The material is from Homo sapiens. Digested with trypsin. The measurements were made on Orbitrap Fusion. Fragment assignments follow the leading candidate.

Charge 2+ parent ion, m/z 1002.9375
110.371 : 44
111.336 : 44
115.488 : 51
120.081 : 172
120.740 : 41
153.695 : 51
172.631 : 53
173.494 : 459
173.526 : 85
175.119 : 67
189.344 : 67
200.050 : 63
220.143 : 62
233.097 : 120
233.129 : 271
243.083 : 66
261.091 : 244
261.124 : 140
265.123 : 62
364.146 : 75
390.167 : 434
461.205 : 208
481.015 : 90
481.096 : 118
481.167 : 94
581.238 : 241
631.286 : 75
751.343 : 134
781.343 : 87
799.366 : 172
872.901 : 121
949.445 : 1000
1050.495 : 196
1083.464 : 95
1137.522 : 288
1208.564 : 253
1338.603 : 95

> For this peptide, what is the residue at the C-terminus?
Arginine, i.e. R.

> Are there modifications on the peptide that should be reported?
Yes, as follows: carboxymethylation on C17.

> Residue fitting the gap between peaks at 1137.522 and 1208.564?
Peak-to-peak difference 71.042; matches alanine (A), residue mass 71.037.

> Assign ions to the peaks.
175.119: y1 +R
581.238: y5
751.343: y7 +GI
949.445: y9 +PT
1050.495: y10 +T
1137.522: y11 +S
1208.564: y12 +A
799.366: y15++ +PYE
872.901: y16++ +F
261.091: b2 +EM
243.083: b2-H2O
233.097: a2
233.129: int PY-CO
261.124: int PY
390.167: int PYE
461.205: int PYEA
120.081: immonium F

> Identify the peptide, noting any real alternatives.
EMFPYEASTPTGISASC[Carboxymethyl]R
Match confidence: 99%

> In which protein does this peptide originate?
Lamina-associated polypeptide 2, isoforms beta/gamma (TMPO, P42167), residues 347 to 364.

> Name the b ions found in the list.
b2.